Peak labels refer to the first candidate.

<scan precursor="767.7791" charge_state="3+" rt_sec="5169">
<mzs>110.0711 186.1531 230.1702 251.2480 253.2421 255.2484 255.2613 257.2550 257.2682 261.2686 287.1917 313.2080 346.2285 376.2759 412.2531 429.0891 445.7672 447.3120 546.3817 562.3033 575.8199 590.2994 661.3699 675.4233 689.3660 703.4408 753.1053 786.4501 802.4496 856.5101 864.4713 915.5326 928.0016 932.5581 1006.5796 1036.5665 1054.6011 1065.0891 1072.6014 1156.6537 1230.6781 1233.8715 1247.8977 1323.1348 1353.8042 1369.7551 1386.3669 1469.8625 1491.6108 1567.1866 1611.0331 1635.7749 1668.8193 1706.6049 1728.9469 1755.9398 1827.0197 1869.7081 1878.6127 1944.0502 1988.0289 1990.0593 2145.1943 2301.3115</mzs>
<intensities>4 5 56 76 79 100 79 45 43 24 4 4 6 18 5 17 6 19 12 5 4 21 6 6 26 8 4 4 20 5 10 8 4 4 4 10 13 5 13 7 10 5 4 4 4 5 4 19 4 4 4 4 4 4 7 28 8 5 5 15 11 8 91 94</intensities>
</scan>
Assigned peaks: {"y1 +K(tmt)": 376.2759, "y2 +A": 447.3120, "y3 +V": 546.3817, "y4 +E": 675.4233, "y9": 1230.6781, "y13++": 856.5101, "b1 +(tmt)-G": 287.1917, "b4 +SSE": 590.2994, "b5 +V": 689.3660, "b6 +L": 802.4496, "b7 +L": 915.5326, "b14": 1755.9398, "b15++ +V": 928.0016, "y5-NH3": 786.4501, "y10-NH3": 1369.7551, "b8-NH3": 1054.6011, "a2": 346.2285, "a4": 562.3033, "a5": 661.3699, "precursor": 2301.3115, "intact tag": 230.1702}
Shortlist:
1. (tmt)-GSSEVLLRPQTTQEVAK(tmt) (0.99)
Modifications: a TMT 6/10/11-plex tag on the N-terminus and a TMT 6/10/11-plex tag on K17; Calculated monoisotopic mass: 2300.3106 Da; Intensity explained: 33%; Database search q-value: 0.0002; Protein match: D-2-hydroxyglutarate dehydrogenase, mitochondrial (A0A3Q2E9Y3); Position in protein: 107-123; Organism: Cyprinodon variegatus; Precursor neutral mass: 2300.315 Da

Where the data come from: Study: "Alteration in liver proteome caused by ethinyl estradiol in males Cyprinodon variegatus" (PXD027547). The origin of the sample is Cyprinodon variegatus. Sample details: run type: fraction series; material: liver; sex: male; TMT mix: 5 ethinyl estradiol 100 ng/L pools and 5 solvent control (DMSO) pools; time: 7 days exposure. Protein digestion was performed with trypsin. The mass spectrometer used for acquisition was LTQ Orbitrap Elite.